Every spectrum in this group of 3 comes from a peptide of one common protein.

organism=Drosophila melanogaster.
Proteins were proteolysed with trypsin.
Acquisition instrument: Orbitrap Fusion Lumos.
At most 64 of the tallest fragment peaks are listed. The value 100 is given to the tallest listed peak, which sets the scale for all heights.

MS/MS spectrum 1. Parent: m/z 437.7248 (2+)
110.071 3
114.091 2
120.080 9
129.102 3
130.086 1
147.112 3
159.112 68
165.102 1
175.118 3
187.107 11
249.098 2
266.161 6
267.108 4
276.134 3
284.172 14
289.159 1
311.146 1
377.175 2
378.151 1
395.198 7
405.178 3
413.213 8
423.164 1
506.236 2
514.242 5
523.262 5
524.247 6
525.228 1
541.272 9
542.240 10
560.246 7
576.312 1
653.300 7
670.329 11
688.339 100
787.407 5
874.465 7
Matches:
  SVFQEHK [0.99]
Peak labels: imm. H 110.07 | imm. F 120.08 | y1-H2O 129.10 | y1-NH3 130.09 | y1 147.11 | a2 159.11 | b2 187.11 | internal EH-H2O 249.10 | y2-H2O 266.16 | internal EH 267.11 | internal FQ 276.13 | y2 284.17 | y3-H2O 395.20 | internal FQE 405.18 | y3 413.21 | y4-H2O 523.26 | y4-NH3 524.25 | y4 541.27 | y5-H2O 670.33 | y5 688.34 | y6 787.41

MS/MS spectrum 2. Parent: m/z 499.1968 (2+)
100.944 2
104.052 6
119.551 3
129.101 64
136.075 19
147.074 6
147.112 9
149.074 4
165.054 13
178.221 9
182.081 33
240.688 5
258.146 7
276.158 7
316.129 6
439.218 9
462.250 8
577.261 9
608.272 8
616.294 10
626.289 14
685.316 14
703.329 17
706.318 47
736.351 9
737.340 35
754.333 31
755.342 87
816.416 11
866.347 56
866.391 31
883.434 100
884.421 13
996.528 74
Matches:
  MC(cam)EDTWR [0.90]
Peak labels: imm. M 104.05 | y3 462.25 | y5 706.32 | y6 866.35

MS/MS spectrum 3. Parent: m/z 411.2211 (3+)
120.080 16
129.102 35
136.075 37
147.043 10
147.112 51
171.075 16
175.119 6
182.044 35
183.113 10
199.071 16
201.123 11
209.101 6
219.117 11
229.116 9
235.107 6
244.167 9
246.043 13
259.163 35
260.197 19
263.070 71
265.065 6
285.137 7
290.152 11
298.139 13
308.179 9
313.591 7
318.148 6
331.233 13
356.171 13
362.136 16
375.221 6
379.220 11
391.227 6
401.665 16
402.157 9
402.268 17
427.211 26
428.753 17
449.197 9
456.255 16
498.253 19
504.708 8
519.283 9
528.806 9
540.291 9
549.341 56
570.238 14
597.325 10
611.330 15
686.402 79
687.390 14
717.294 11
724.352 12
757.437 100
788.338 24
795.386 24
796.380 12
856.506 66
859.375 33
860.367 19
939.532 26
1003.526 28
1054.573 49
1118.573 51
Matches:
  IDM(ox)VAHFAALK [0.99]
Peak labels: imm. F 120.08 | y1-H2O 129.10 | y1 147.11 | a2 201.12 | internal AH 209.10 | b2 229.12 | y2 260.20 | internal DM(ox) 263.07 | internal FAA 290.15 | internal M(ox)VA 318.15 | y3 331.23 | internal AHF 356.17 | internal DM(ox)V 362.14 | y7(2+) 379.22 | y4 402.27 | internal AHFA 427.21 | y8(2+) 428.75 | y5 549.34 | y6 686.40 | y7 757.44 | y8 856.51 | y9 1003.53 | y10-CH4SO 1054.57 | y10 1118.57

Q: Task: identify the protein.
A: UDP-glucose 4-epimerase (Gale, Q9W0P5).

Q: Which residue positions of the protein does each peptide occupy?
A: SVFQEHK (76-82), IDMVAHFAALK (83-93), MCEDTWR (332-338).

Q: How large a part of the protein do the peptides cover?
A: 7% (25 of 350 residues).